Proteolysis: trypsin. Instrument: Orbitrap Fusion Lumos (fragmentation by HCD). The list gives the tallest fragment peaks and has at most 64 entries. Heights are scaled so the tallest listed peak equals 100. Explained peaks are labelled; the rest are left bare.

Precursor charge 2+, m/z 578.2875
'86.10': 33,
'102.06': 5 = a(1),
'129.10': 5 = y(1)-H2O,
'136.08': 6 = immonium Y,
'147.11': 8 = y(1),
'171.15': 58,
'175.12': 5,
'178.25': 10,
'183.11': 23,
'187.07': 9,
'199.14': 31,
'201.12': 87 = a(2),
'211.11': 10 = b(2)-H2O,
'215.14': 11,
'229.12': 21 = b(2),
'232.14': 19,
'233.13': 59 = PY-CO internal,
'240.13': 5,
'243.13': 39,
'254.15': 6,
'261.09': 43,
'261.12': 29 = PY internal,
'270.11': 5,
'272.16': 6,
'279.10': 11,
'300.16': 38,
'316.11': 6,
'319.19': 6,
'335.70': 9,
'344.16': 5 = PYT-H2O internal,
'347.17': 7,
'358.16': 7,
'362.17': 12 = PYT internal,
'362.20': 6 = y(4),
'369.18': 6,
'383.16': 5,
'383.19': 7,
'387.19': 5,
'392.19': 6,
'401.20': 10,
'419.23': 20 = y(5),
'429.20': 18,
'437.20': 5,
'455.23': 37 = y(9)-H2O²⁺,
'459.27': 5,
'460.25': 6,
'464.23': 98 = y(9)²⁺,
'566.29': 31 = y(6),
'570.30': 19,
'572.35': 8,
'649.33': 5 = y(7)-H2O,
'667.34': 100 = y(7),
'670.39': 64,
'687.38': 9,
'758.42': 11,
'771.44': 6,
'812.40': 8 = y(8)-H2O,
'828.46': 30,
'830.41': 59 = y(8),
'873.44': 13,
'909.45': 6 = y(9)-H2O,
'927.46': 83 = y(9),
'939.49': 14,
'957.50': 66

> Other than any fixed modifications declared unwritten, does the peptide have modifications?
No reportable modification.

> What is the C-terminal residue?
K, that is, lysine.

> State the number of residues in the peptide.
A total of 11 residues.

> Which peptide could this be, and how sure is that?
1) EVPYTFGGGTK (confidence 99%)